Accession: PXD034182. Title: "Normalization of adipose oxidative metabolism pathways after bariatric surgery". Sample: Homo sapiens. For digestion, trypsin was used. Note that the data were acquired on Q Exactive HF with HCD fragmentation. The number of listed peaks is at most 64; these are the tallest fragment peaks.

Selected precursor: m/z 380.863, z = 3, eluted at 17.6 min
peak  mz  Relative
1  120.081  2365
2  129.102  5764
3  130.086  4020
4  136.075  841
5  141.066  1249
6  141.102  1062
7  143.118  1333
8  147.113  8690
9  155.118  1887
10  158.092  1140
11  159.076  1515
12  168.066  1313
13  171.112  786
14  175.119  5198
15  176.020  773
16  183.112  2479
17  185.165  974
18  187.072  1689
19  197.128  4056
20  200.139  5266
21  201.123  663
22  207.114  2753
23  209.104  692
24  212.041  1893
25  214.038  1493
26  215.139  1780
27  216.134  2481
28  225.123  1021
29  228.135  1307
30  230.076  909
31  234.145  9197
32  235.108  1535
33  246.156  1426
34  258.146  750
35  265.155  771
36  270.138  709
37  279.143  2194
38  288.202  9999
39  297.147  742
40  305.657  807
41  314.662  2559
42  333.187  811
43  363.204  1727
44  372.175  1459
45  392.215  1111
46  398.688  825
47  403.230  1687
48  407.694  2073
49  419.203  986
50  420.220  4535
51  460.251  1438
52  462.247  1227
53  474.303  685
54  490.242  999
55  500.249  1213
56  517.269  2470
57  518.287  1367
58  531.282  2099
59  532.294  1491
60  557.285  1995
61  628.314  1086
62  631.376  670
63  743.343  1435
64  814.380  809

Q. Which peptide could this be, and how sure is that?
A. {"NLVAN[Deamidated]AHSSAR": 0.99}

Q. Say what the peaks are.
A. 200.139 -> a2, 175.119 -> y1, 420.220 -> y4, 314.662 -> y6 2+, 279.143 -> y5 2+, 407.694 -> y8 2+, 372.175 -> y7 2+, 743.343 -> y7, 246.156 -> y2, 228.135 -> b2, 158.092 -> y1-NH3, 628.314 -> y6, 398.688 -> y8-H2O 2+, 333.187 -> y3, 814.380 -> y8, 305.657 -> y6-H2O 2+, 270.138 -> y5-H2O 2+